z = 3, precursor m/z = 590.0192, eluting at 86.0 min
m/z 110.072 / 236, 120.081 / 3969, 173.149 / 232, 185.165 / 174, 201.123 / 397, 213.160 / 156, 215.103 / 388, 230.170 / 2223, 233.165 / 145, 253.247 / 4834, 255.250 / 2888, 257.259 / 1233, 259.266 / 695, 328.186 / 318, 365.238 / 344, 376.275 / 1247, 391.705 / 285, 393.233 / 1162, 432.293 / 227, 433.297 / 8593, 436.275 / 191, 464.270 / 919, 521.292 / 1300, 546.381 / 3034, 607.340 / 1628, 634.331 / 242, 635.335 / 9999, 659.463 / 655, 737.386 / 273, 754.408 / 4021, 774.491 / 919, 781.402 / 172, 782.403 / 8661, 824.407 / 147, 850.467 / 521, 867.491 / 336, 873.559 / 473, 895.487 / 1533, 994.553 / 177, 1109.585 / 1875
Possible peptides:
1. [TMT6plex]-YAGNFIVDLLGK[TMT6plex] | high, 99%
PTMs: a TMT 6/10/11-plex tag on the N-terminus and a TMT 6/10/11-plex tag on K12 | Formula: C78[13C]8H136N16[15N]2O21 | Theoretical neutral mass: 1767.0337 Da | Order not shown by the fragments: none
Ion assignments:
120.081: immonium F
185.165: int. IV-CO
213.160: int. IV
215.103: int. VD
230.170: cleaved tag
328.186: int. IVD
365.238: a1
376.275: y1
393.233: b1
433.297: y2
436.275: a2
464.270: b2
521.292: b3
546.381: y3
607.340: a4
635.335: b4
659.463: y4
754.408: a5
774.491: y5
782.403: b5
867.491: a6
873.559: y6
895.487: b6
994.553: b7
1109.585: b8

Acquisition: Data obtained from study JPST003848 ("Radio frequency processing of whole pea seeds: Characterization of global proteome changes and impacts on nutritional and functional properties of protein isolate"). The analysed material came from Lathyrus oleraceus subsp. oleraceus. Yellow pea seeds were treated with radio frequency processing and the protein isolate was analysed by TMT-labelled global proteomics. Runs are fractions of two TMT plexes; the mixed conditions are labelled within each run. Sample details: material: seed protein isolate. Proteins were subjected to digestion with trypsin. These spectra were measured on Q Exactive.